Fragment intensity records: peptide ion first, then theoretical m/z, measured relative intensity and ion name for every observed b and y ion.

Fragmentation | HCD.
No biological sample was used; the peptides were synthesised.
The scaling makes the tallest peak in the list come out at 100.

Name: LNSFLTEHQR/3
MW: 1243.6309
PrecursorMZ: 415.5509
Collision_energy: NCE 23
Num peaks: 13
175.119 7 y1
220.622 5 y3^2+
228.134 22 b2
303.178 7 y2
335.667 10 y5^2+
392.209 24 y6^2+
440.236 20 y3
465.743 17 y7^2+
509.259 100 y8^2+
566.281 90 y9^2+
569.279 6 y4
670.327 31 y5
783.411 18 y6

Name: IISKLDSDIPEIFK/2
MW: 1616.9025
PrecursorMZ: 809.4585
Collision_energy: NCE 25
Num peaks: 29
147.113 8 y1
227.175 15 b2
294.181 24 y2
314.207 7 b3
407.265 9 y3
442.302 13 b4
536.308 2 y4
555.386 21 b5
606.330 4 b11^2+
633.361 48 y5
652.858 22 y11^2+
662.872 3 b12^2+
670.413 14 b6
696.374 100 y12^2+
736.406 1 b13^2+
746.445 24 y6
752.917 17 y13^2+
757.445 4 b7
861.472 6 y7
872.472 16 b8
948.504 18 y8
985.556 24 b9
1063.531 43 y9
1176.615 39 y10
1211.652 9 b11
1304.710 4 y11
1324.736 9 b12
1391.742 19 y12
1471.804 3 b13

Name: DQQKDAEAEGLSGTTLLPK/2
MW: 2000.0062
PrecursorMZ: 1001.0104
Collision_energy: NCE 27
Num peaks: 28
147.113 6 y1
244.093 16 b2
244.166 100 y2
357.250 23 y3
372.151 19 b3
615.273 19 b5
729.451 6 y7
766.347 6 b15^2+
815.353 13 b7
815.438 13 y16^2+
816.483 13 y8
879.468 26 y17^2+
886.390 16 b8
927.958 6 b18^2+
943.497 29 y18^2+
986.588 32 y10
1015.433 19 b9
1115.631 16 y11
1185.538 10 b11
1186.668 29 y12
1272.570 10 b12
1315.710 16 y13
1386.747 23 y14
1430.639 10 b14
1501.774 29 y15
1629.869 6 y16
1644.771 10 b16
1757.855 42 b17

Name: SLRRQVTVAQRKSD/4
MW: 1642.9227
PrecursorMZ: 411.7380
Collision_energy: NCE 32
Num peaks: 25
134.045 36 y1
201.123 10 b2
221.077 16 y2
257.166 23 b4^2+
281.172 6 b7^3+
321.196 19 b5^2+
349.172 6 y3
352.688 13 y6^2+
370.730 29 b6^2+
402.222 9 y7^2+
421.254 100 b7^2+
432.593 28 b11^3+
452.746 25 y8^2+
470.788 70 b8^2+
475.292 100 b12^3+
502.280 7 y9^2+
504.302 20 b13^3+
505.273 14 y4
506.307 29 b9^2+
513.326 6 b4
570.336 13 b10^2+
633.331 17 y5
704.369 35 y6
803.437 7 y7
904.485 4 y8

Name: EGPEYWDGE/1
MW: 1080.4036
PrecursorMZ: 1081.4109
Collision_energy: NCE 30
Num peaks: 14
148.060 7 y1
187.071 10 b2
205.082 10 y2
284.124 79 b3
320.109 14 y3
413.167 69 b4
506.188 62 y4
576.230 100 b5
669.251 48 y5
762.309 66 b6
877.336 41 b7
895.347 52 y7
934.358 17 b8
952.368 7 y8

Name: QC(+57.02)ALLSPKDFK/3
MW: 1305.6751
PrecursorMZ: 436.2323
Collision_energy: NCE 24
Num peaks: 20
147.113 11 y1
289.096 5 b2
294.181 100 y2
317.682 17 y5^2+
360.134 3 b3
361.198 39 y6^2+
409.208 2 y3
417.740 26 y7^2+
473.218 4 b4
474.282 31 y8^2+
507.258 10 b9^2+
509.800 54 y9^2+
537.303 3 y4
580.792 4 b10^2+
586.302 3 b5
589.816 8 y10^2+
634.356 26 y5
721.388 20 y6
834.472 10 y7
947.556 1 y8

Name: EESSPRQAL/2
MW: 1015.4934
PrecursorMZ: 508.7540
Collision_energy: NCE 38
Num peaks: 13
132.102 18 y1
203.139 5 y2
259.092 8 b2
292.679 9 y5^2+
331.198 2 y3
487.299 9 y4
584.352 100 y5
671.383 29 y6
686.310 3 b6
758.416 89 y7
814.369 2 b7
885.406 1 b8
887.458 7 y8

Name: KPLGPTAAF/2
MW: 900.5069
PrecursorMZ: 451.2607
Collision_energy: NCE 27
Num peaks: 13
166.086 99 y1
226.155 3 b2
237.123 29 y2
308.160 1 y3
333.203 6 b7^2+
339.239 7 b3
368.721 6 b8^2+
396.261 2 b4
506.261 1 y5
563.282 3 y6
594.361 10 b6
665.398 77 b7
736.435 100 b8

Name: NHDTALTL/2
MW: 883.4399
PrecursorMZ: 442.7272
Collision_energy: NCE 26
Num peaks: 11
132.102 55 y1
233.150 76 y2
252.109 17 b2
270.114 1 b5^2+
326.656 1 b6^2+
367.136 8 b3
377.180 14 b7^2+
468.184 11 b4
539.221 75 b5
652.305 100 b6
753.353 27 b7